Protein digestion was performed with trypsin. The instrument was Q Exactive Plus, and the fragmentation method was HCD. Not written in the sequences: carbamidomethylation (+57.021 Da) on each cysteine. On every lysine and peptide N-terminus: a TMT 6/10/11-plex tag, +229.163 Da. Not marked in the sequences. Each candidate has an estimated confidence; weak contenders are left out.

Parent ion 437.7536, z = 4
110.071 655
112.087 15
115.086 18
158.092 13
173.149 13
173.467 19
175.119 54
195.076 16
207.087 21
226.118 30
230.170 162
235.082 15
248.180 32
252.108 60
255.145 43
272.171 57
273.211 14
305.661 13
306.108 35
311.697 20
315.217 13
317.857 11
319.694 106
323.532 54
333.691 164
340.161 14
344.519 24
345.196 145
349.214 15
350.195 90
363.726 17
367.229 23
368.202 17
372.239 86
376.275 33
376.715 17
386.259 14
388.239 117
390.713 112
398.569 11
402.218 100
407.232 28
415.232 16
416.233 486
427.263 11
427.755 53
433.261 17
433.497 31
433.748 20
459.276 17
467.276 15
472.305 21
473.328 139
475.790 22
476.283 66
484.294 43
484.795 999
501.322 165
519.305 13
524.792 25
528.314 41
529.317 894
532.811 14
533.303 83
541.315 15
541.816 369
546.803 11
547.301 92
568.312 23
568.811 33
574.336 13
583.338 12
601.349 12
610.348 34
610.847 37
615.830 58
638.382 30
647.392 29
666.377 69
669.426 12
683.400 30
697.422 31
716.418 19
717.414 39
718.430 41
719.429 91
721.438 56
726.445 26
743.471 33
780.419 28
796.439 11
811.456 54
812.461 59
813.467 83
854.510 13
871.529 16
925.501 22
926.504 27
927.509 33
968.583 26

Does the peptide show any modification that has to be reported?
None.

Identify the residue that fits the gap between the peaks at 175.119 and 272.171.
Spacing 97.052 -> proline (P), residue mass 97.053.

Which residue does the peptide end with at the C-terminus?
R = arginine.

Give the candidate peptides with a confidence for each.
DALHNPQNKPR
Confidence: 0.99

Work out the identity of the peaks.
484.795,y(6)^2
529.317,b(3)
110.071,immonium H
416.233,b(2)
541.816,y(7)^2
501.322,a(3)
333.691,b(4)^2
230.170,cleaved tag
345.196,b(1)
388.239,a(2)
390.713,b(5)^2
372.239,y(4)^2
533.303,y(7)-NH3^2
666.377,b(4)
476.283,y(6)-NH3^2
252.108,internal-HN
272.171,y(2)
175.119,y(1)
323.532,y(6)^3
427.755,y(5)-NH3^2
255.145,y(2)-NH3
610.847,y(8)^2 iso1
610.348,y(8)^2
743.471,y(4)
433.497,parent-NH3^4
697.422,internal-PQNK
638.382,a(4)
226.118,internal-PQ
780.419,b(5)
407.232,y(8)^3
968.583,y(6)
726.445,y(4)-NH3
472.305,internal-NK
433.748,parent-NH3^4 iso1
363.726,y(4)-NH3^2
871.529,y(5)
112.087,immonium R-NH3
340.161,internal-NPQ
158.092,y(1)-NH3
315.217,y(3)^2
854.510,y(5)-NH3
583.338,parent^3

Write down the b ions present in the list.
b1, b2, b3, b4 and b5.